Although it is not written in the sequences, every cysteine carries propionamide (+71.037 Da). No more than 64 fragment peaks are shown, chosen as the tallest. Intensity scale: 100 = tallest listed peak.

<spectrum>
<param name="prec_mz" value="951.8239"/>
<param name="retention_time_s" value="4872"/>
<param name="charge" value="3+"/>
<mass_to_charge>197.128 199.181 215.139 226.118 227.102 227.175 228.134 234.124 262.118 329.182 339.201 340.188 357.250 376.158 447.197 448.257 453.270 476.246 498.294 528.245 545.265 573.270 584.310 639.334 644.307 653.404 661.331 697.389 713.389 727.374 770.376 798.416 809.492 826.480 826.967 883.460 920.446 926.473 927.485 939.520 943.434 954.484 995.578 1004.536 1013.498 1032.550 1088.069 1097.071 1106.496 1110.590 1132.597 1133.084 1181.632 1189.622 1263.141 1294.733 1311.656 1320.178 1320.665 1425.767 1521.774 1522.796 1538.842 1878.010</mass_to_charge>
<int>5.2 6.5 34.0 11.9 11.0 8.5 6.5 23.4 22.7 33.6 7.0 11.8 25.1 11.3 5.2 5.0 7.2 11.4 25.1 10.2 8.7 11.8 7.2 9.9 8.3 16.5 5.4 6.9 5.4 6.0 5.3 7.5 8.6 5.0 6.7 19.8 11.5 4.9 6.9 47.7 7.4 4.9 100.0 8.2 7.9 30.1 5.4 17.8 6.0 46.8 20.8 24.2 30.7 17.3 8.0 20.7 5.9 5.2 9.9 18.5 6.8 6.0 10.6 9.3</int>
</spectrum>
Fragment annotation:
357.250,y3 +PLK
653.404,y6 +PAQ
809.492,y7 +R
995.578,y8 +W
498.294,y8²⁺
1110.590,y9 +N[Deamidated]
1181.632,y10 +A
1294.733,y11 +L
1425.767,y12 +M
713.389,y12²⁺
1538.842,y13 +L
826.480,y14²⁺ +L
1878.010,y16 +PE
939.520,y16²⁺
1032.550,y18²⁺ +GE
1097.071,y19²⁺ +E
1132.597,y20²⁺ +A
1189.622,y21²⁺ +N
1263.141,y22²⁺ +F
1320.178,y23²⁺ +N
215.139,b2 +TL
329.182,b3 +N
476.246,b4 +F
661.331,b6 +NA
1088.069,y19-H2O²⁺
1311.656,y23-NH3²⁺
197.128,b2-H2O
573.270,b5-NH3
644.307,b6-NH3
448.257,a4
199.181,LL-CO internal
226.118,QP internal
227.102,EP internal
227.175,LL internal
228.134,LN internal
234.124,NF-CO internal
262.118,NF internal
339.201,QPL internal
340.188,PEL internal
447.197,NFNA internal
453.270,PELL internal
584.310,PELLM internal
Assignment: TLNFNAEGEPELLMLAN[Deamidated]WRPAQPLK (0.99)
Modifications: deamidation on N17; Formula: C129H201N33O38S; Monoisotopic mass: 2852.4531 Da; Matched intensity: 79%; Bond coverage: 17 of 24; Organism: Bos taurus; Observed mass: 2852.450 Da

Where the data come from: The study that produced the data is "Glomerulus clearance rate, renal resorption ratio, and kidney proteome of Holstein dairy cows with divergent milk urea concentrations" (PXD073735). The origin of the sample is Bos taurus. The sample was digested using trypsin. The mass spectrometer used for acquisition was Q Exactive HF.